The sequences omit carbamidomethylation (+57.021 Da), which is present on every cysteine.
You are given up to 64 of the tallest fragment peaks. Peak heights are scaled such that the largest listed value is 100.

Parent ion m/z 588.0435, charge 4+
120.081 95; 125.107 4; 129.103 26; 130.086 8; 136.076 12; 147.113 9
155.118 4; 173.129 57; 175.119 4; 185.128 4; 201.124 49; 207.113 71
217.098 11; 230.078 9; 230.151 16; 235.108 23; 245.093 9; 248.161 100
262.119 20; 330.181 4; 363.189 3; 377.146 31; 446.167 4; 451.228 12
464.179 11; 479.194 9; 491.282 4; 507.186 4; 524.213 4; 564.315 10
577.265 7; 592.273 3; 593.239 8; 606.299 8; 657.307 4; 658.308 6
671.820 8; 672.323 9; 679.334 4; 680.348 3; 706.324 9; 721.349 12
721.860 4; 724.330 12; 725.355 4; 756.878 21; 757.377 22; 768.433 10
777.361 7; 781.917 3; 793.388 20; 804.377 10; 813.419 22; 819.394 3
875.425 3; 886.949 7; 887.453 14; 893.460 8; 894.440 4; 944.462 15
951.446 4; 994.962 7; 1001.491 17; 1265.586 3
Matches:
  ISFNDFLAVMTQKM[Oxidation]SEKDTK 0.95
Elemental formula: C102H165N25O34S2
Theoretical neutral mass: 2348.1392 Da
Mass error: +2.4 ppm
Share of listed intensity explained: 80%
Cleavages seen: 13 of 19
Protein match: Centrin-1 (CETN1, Q12798)
Organism: Homo sapiens
Identified fragments:
120.081 95 <Imm-F>; 125.107 4 <?>; 129.103 26 <y1-H2O>; 130.086 8 <y1-NH3>; 136.076 12 <?>; 147.113 9 <y1>
155.118 4 <?>; 173.129 57 <a2>; 175.119 4 <?>; 185.128 4 <int. LA>; 201.124 49 <b2>; 207.113 71 <int. SF-CO>
217.098 11 <int. SF-H2O>; 230.078 9 <int. ND>; 230.151 16 <y2-H2O>; 235.108 23 <int. SF>; 245.093 9 <?>; 248.161 100 <y2>
262.119 20 <int. FN>; 330.181 4 <b3-H2O>; 363.189 3 <y3>; 377.146 31 <int. FND>; 446.167 4 <?>; 451.228 12 <?>
464.179 11 <int. SFND>; 479.194 9 <?>; 491.282 4 <y4>; 507.186 4 <?>; 524.213 4 <int. FNDF>; 564.315 10 <?>
577.265 7 <b5>; 592.273 3 <?>; 593.239 8 <?>; 606.299 8 <y10^2>; 657.307 4 <?>; 658.308 6 <?>
671.820 8 <y11^2>; 672.323 9 <y11^2 M+1>; 679.334 4 <?>; 680.348 3 <?>; 706.324 9 <b6-H2O>; 721.349 12 <y12^2>
721.860 4 <?>; 724.330 12 <b6>; 725.355 4 <?>; 756.878 21 <y13^2>; 757.377 22 <y13^2 M+1>; 768.433 10 <?>
777.361 7 <?>; 781.917 3 <?>; 793.388 20 <?>; 804.377 10 <?>; 813.419 22 <y14^2>; 819.394 3 <b7-H2O>
875.425 3 <?>; 886.949 7 <y15^2>; 887.453 14 <y15^2 M+1>; 893.460 8 <?>; 894.440 4 <?>; 944.462 15 <y16^2>
951.446 4 <?>; 994.962 7 <?>; 1001.491 17 <y17^2>; 1265.586 3 <?>

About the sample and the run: The sample was sourced from Homo sapiens. Cleaved with trypsin. Dissociation method: HCD.